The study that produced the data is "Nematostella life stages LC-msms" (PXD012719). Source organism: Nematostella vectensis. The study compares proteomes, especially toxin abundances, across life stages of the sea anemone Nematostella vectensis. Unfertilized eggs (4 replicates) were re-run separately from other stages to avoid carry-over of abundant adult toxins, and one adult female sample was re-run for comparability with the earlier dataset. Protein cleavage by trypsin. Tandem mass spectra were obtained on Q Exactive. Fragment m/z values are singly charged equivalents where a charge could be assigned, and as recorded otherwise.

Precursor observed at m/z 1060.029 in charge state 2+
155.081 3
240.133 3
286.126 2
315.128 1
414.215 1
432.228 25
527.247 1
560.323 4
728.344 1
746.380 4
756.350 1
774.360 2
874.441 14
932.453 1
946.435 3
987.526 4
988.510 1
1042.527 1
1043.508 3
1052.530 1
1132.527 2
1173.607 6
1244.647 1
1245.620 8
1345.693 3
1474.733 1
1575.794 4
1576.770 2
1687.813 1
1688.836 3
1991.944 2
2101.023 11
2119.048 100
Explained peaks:
| m/z | ion |
|---|---|
| 432.228 | y4 |
| 560.323 | y5 +K |
| 746.380 | y7 +GE |
| 874.441 | y9 +GA |
| 987.526 | y10 +I |
| 1173.607 | y11 +W |
| 1244.647 | y12 +A |
| 1345.693 | y13 +T |
| 1474.733 | y14 +E |
| 1575.794 | y15 +T |
| 774.360 | b7 |
| 946.435 | b9 +TA |
| 1132.527 | b10 +W |
| 1245.620 | b11 +I |
| 1687.813 | b16 |
| 414.215 | y4-H2O |
| 240.133 | b2-H2O |
| 527.247 | b5-NH3 |
| 756.350 | b7-H2O |
| 2119.048 | p |
| 315.128 | GAGE internal |
First choice: KESAQTETAWIGAGEKPGMK (0.99)
Elemental formula: C91H147N25O31S | Calculated monoisotopic mass: 2118.0416 Da | Matched intensity: 86% | Bond coverage: 10 of 19 | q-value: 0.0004 | Protein: Gelsolin-like domain-containing protein (NEMVEDRAFT_v1g243391, A7S7K4) | Protein positions: 30-49 | Observed mass: 2118.043 Da